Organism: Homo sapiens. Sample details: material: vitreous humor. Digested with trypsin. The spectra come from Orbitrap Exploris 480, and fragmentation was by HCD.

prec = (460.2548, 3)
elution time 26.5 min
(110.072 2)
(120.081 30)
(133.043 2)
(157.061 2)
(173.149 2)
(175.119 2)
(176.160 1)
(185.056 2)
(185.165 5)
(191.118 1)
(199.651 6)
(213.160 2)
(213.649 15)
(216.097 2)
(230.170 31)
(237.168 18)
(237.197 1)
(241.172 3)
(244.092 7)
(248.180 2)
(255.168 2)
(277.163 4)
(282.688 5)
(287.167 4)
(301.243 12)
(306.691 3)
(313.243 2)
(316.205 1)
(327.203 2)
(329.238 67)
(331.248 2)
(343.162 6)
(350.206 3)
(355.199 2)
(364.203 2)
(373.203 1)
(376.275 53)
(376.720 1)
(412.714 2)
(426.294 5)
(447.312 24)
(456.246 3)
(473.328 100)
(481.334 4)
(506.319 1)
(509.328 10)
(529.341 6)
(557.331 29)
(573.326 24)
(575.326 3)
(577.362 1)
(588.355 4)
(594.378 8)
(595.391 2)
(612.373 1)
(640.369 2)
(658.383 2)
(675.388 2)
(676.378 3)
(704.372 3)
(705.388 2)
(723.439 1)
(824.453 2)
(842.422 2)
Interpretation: (+229.16)-VPM(+15.99)MSDPK(+229.16)
Est. probability: 75%
Not ruled out: (+229.16)-VPMM(+15.99)SDPK(+229.16), probability 20%
Protein match: Pigment epithelium-derived factor (SERPINF1, P36955)
Residues: 241-248
Labelled peaks for the first candidate: tag ion at 230.170; y2++ at 237.168; a1+ at 301.243; b1+ at 329.238; y1+ at 376.275; b2+ at 426.294; y2+ at 473.328; b3-CH4SO+ at 509.328; b3+ at 573.326; y3+ at 588.355; b4-CH4SO+ at 640.369; y4+ at 675.388; b4+ at 704.372; b6-CH4SO+ at 842.422